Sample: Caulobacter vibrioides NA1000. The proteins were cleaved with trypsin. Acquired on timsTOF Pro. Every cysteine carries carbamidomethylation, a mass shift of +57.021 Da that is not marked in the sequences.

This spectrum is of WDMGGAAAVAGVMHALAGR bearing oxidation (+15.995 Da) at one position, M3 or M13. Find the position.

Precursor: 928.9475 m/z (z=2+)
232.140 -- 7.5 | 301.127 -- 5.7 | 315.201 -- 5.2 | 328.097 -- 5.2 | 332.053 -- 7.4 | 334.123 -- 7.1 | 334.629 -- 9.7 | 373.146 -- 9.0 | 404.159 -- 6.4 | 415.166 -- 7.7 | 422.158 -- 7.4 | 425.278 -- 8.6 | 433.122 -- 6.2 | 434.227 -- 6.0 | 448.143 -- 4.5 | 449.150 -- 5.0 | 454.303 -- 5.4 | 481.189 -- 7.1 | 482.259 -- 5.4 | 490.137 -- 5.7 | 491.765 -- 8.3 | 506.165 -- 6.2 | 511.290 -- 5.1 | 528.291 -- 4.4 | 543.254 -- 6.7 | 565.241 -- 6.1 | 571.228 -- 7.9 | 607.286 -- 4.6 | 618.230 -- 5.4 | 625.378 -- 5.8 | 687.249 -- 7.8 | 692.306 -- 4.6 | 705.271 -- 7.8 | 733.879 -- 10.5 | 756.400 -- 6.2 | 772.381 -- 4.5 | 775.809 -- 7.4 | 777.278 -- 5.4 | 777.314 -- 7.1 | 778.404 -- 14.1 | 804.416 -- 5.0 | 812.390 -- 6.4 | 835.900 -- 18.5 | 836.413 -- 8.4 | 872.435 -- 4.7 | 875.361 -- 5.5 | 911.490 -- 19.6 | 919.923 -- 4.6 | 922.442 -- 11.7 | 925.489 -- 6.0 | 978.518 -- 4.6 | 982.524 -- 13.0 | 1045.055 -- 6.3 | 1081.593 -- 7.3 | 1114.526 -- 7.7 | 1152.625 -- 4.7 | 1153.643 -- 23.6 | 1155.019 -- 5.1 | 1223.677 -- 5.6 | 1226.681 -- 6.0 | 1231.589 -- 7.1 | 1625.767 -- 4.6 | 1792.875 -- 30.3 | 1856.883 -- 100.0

M3 carries the modification: WDM(+15.99)GGAAAVAGVMHALAGR. Evidence: y10(2+) at 491.765, y9 at 911.490 and y10 at 982.524. Fits M3. Does not fit M13.

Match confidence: 0.99
Interpreted peaks:
* 232.140 = y2
* 449.150 = b3
* 491.765 = y10(2+)
* 506.165 = b4
* 687.249 = b7-18
* 705.271 = b7
* 778.404 = y17(2+)
* 835.900 = y18(2+)
* 875.361 = b9
* 911.490 = y9
* 982.524 = y10
* 1081.593 = y11
* 1152.625 = y12
* 1223.677 = y13
* 1625.767 = b17
* 1856.883 = prec